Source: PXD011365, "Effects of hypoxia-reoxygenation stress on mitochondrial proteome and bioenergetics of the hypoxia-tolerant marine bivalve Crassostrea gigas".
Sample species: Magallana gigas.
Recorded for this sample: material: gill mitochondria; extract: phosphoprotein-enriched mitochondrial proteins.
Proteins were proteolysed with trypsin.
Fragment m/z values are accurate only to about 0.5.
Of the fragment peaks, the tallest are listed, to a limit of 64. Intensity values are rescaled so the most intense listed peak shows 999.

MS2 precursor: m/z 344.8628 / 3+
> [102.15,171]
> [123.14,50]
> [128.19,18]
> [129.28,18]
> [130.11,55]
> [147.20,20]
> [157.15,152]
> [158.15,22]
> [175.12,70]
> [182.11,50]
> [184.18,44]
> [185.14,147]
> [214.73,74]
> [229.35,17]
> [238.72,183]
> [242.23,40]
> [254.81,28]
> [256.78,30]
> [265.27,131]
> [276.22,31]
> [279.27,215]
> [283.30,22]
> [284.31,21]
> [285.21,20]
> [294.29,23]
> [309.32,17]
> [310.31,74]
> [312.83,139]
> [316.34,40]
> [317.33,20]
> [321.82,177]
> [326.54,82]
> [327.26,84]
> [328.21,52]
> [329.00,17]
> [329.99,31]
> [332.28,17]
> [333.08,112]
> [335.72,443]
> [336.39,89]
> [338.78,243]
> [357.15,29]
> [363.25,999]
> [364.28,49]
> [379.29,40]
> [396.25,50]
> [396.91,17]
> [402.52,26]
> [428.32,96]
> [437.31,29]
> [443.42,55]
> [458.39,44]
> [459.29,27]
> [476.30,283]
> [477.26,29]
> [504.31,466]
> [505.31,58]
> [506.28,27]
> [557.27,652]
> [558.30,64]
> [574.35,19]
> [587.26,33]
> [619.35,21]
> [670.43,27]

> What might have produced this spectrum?
KLWEISEK, probability 99%

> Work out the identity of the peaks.
* 147.20 = y1
* 238.72 = y4 2+
* 242.23 = b2
* 276.22 = y2
* 279.27 = b4 2+
* 335.72 = b5 2+
* 363.25 = y3
* 364.28 = y3 M+1
* 379.29 = b6 2+
* 396.25 = y6 2+
* 428.32 = b3
* 476.30 = y4
* 477.26 = y4 M+1
* 557.27 = b4
* 558.30 = b4 M+1
* 670.43 = b5